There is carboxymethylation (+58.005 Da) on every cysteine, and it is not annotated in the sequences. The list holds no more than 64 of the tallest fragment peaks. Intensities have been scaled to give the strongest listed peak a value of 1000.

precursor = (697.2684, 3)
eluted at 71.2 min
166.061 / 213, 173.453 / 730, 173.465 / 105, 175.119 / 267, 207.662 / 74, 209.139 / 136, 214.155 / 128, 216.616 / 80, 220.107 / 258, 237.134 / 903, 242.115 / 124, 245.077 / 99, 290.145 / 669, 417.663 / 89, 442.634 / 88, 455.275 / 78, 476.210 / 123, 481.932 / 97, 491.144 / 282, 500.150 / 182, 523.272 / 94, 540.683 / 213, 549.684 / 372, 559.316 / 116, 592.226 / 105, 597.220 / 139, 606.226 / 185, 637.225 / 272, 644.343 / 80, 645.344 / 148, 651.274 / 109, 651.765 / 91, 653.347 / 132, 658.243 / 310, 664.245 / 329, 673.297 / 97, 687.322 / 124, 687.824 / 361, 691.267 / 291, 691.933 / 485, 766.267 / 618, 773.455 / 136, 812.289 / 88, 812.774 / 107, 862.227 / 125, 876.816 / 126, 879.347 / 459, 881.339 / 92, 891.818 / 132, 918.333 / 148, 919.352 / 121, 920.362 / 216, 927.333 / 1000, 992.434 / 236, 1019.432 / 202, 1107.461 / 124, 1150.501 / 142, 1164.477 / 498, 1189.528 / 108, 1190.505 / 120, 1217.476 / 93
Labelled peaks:
175.12,y(1)
290.15,y(2)
476.21,y(4)
637.23,y(5)
766.27,y(6)
879.35,y(7)
992.43,y(8)
1107.46,y(9)
1164.48,y(10)
651.27,y(11)++
812.29,y(13)++
876.82,y(14)++
927.33,y(15)++
664.25,y(16)+++
237.13,b(2)
549.68,b(9)++
606.23,b(10)++
918.33,y(15)-H2O++
540.68,b(9)-H2O++
597.22,b(10)-H2O++
891.82,b(15)-H2O++
209.14,a(2)
691.27,precursor-H2O+++
ID: VHTECCHGDLLECADDR - 0.99
Mods: only the fixed ones
Matched intensity: 54%
Bond coverage: 14 of 16
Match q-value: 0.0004
From protein: Albumin (ALB, P02768)
Location: 265-281
Protein's organism: Homo sapiens
Measured neutral mass: 2088.783 Da
Order taken from the database: A14-D15

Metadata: The specimen is from Mus musculus. The study characterises large non-lytic cellular fragments, termed motile vesicles (MoVes), released by migrating cancer cells, and asks whether they carry genomic DNA and distinct proteins. Vesicle proteins isolated from the conditioned medium of mouse 4T1 breast cancer cells were profiled by LC-MS/MS. Only one run is deposited here, so no comparisons are supported. Cleaved with trypsin. MS instrument: Orbitrap Fusion.